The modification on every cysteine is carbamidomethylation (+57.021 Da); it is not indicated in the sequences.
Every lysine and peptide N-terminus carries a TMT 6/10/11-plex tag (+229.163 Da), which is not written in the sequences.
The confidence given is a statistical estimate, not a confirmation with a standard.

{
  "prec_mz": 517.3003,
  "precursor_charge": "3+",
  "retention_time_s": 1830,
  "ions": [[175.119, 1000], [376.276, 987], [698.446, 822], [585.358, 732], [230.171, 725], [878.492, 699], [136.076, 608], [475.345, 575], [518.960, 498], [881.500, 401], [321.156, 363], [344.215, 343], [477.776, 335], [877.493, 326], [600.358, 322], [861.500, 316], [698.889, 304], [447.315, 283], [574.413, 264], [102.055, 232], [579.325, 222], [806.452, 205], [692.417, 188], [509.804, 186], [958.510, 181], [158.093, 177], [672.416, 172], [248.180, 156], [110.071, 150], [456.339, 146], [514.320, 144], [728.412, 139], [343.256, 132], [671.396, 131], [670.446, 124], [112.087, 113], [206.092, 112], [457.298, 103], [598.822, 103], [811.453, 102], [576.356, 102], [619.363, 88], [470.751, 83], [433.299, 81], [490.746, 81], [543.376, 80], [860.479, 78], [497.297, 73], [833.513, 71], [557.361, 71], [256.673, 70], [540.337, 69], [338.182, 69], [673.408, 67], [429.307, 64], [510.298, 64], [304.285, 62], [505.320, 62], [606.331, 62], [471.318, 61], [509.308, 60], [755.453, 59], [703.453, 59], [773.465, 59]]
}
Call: LLSETSNEAK (99%)
Mods: only the fixed ones
Chemical formula: C61[13C]8H118N14[15N]2O23
Calculated mass: 1548.8765 Da
Error: +1.7 ppm
Intensity explained: 26%
Cleavages seen: 9 of 9
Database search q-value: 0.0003
Observed mass: 1548.879 Da
Identified fragments: 376.276 y1, 230.171 cleaved tag, 878.492 y6, 447.315 y2, 102.055 imm E, 672.416 b4, 456.339 b2, 343.256 b1, 576.356 y3, 543.376 b3, 860.479 b6, 429.307 y2-H2O, 755.453 b5-H2O, 773.465 b5

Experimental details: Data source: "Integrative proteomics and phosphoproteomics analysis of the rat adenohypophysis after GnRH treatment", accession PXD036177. The material is from Rattus norvegicus. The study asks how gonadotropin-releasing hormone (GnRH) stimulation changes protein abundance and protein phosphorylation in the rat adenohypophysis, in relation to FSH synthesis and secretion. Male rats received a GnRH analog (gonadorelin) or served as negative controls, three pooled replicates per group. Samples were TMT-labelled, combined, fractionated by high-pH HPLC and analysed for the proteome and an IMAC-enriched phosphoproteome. Proteolysis was carried out with trypsin. Fragmentation: HCD; instrument: Q Exactive HF.